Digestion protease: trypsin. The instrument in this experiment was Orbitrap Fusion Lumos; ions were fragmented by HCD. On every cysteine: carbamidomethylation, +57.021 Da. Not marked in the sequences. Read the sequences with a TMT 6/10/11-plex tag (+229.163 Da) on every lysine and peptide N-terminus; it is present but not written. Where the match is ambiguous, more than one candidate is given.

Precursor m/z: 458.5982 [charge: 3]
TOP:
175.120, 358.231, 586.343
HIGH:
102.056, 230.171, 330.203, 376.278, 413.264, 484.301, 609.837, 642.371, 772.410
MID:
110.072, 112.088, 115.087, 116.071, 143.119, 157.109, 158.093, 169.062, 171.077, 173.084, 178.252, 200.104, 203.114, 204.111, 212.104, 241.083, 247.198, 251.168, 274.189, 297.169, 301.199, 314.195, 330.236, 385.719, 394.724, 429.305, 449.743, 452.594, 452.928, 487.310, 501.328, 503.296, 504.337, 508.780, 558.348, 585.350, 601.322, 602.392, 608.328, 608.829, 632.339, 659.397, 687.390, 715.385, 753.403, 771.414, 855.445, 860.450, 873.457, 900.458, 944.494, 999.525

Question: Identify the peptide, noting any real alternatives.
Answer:
- QVEEGTAVRR: 99%

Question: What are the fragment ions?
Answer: 175.12 = y1 | 501.33 = y4 | 251.17 = y4++ | 659.40 = y6 | 330.20 = y6++ | 394.72 = y7++ | 508.78 = y9++ | 358.23 = b1 | 586.34 = b3 | 715.39 = b4 | 772.41 = b5 | 873.46 = b6 | 944.49 = b7 | 157.11 = y1-H2O | 158.09 = y1-NH3 | 314.20 = y2-NH3 | 413.26 = y3-NH3 | 484.30 = y4-NH3 | 585.35 = y5-NH3 | 642.37 = y6-NH3 | 771.41 = y7-NH3 | 385.72 = y7-H2O++ | 900.46 = y8-NH3 | 999.53 = y9-NH3 | 855.45 = b6-H2O | 330.24 = a1 | 429.31 = a2 | 558.35 = a3 | 452.59 = precursor-H2O+++ | 687.39 = precursor++ | 102.06 = immonium E | 112.09 = immonium R-NH3 | 230.17 = cleaved tag | 452.93 = precursor-H2O+++ isotope

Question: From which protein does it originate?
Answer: Transcriptional repressor NrdR (nrdR, B8G0R5), residues 18 to 27.

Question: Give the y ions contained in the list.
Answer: y1, y4, y6, y7 and y9.